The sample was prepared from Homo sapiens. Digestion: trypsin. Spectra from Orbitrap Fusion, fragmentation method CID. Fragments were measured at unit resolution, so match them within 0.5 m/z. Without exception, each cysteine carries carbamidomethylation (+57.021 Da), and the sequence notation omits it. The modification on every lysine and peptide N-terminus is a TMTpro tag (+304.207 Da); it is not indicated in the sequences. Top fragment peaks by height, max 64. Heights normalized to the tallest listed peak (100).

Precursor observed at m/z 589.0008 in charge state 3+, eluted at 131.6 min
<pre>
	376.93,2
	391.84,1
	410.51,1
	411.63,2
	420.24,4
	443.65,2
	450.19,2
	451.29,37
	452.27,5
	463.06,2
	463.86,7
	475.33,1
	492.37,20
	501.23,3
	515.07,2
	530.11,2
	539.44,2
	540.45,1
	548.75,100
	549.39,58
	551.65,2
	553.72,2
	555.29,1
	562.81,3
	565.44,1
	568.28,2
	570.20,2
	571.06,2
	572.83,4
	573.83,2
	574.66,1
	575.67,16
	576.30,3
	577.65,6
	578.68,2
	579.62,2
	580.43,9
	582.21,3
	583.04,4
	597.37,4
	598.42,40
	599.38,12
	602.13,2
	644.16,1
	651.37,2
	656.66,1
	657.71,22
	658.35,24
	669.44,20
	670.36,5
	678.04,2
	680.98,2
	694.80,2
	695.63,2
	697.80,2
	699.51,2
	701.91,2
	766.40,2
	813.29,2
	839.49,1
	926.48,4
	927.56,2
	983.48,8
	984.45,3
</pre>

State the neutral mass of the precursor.
The m/z less the proton mass (1.00728), all multiplied by 3, is 1763.981 Da.

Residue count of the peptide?
10 amino acid residues.

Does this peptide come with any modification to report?
No, nothing to report.

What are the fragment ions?
451.29,y1
598.42,y2
669.44,y3
420.24,y5^2
926.48,b5
463.86,b5^2
983.48,b6
492.37,b6^2
548.75,b7^2
657.71,b9^2
580.43,y2-H2O
575.67,b8-H2O^2 or b8-NH3^2
452.27,y1+i
599.38,y2+i
670.36,y3+i
927.56,b5+i
984.45,b6+i

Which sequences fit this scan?
AYCNLGLAFK
Chance of being right: 99%

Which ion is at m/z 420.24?
You are looking at y5^2 at m/z 420.24, which corresponds to the last 5 residues (GLAFK), charge 2+.

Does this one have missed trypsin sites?
Zero missed sites.